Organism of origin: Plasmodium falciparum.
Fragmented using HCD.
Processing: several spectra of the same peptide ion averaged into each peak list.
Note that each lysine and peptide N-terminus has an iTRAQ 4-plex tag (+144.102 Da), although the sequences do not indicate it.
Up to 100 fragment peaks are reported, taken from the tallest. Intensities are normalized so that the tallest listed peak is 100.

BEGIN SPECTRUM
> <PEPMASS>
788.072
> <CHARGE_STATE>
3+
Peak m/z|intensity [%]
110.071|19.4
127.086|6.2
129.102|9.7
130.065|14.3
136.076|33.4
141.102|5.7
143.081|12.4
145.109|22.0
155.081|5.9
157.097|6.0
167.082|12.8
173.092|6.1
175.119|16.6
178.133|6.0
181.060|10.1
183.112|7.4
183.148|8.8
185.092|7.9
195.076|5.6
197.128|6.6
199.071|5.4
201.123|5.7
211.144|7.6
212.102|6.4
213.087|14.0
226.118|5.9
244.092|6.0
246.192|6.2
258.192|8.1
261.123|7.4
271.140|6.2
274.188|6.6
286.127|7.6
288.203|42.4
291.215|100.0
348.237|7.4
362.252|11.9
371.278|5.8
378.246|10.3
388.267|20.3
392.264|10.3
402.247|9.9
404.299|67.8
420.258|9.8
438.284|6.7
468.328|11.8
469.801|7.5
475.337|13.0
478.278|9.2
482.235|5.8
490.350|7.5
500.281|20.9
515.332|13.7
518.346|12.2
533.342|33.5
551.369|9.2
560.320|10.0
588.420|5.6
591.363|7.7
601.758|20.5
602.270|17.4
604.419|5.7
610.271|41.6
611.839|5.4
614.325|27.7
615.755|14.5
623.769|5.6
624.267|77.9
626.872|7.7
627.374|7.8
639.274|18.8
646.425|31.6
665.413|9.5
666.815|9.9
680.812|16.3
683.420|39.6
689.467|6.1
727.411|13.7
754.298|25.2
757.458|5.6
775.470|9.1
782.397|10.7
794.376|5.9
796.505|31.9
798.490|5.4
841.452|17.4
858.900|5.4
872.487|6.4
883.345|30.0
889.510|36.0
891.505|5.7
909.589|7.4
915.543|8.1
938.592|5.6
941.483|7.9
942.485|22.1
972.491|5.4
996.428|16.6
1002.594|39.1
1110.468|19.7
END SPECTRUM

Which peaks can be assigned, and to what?
110.071: imm H
136.076: imm Y
145.109: intact tag
244.092: internal-NE
274.188: y1-NH3
291.215: y1
404.299: y2
478.278: internal-LNHI
482.235: a3
515.332: y3-H2O
533.342: y3
615.755: b9-NH3^2
624.267: b9^2
626.872: y9^2
627.374: y9^2 M+1
639.274: b4
646.425: y4
680.812: b10^2
754.298: b5
757.458: y5-H2O
775.470: y5
782.397: precursor-NH3^3
794.376: b12^2
858.900: b13^2
872.487: y6-NH3
883.345: b6
889.510: y6
996.428: b7
1002.594: y7
1110.468: b8

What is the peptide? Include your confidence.
DSYEDELNHIINELEIK
Assignment confidence: 0.99

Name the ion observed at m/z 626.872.
The ion y9^2 accounts for m/z 626.872: the last 9 residues (HIINELEIK), charge 2+.

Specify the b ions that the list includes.
b4, b5, b6, b7, b8, b9, b10, b12 and b13.

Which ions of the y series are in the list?
y1, y2, y3, y4, y5, y6, y7 and y9.